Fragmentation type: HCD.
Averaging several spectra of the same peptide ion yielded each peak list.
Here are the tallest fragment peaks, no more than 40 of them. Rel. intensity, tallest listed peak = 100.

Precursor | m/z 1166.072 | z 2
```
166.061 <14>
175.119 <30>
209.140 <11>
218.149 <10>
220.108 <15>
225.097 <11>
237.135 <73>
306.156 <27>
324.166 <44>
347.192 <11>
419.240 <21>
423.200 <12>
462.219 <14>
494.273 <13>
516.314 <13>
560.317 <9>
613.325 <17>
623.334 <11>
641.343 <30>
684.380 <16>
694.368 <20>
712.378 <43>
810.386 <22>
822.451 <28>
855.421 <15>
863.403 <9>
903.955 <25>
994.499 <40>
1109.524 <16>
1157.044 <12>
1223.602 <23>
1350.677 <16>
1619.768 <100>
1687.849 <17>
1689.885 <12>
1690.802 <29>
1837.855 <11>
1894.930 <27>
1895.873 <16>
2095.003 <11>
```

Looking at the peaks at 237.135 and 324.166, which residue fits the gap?
The difference is 87.031, which corresponds to serine (S), residue mass 87.032.

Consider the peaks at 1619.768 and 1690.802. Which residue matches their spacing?
Difference 71.034, in line with alanine (A) (residue mass 71.037).

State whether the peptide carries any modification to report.
No.

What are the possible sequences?
VHSIGFAPGDQLDGDYVNAVTR - high

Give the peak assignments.
175.119 = y1; 209.140 = a2; 225.097 = HS internal; 237.135 = b2; 306.156 = b3-H2O; 324.166 = b3; 419.240 = b4-H2O; 494.273 = b5; 560.317 = y5; 623.334 = b6-H2O; 641.343 = b6; 684.380 = a7; 694.368 = b7-H2O; 712.378 = b7; 810.386 = y15 2+; 822.451 = y7; 994.499 = y9; 1109.524 = b11; 1350.677 = y12; 1619.768 = y15; 1690.802 = y16; 1837.855 = y17; 2095.003 = y20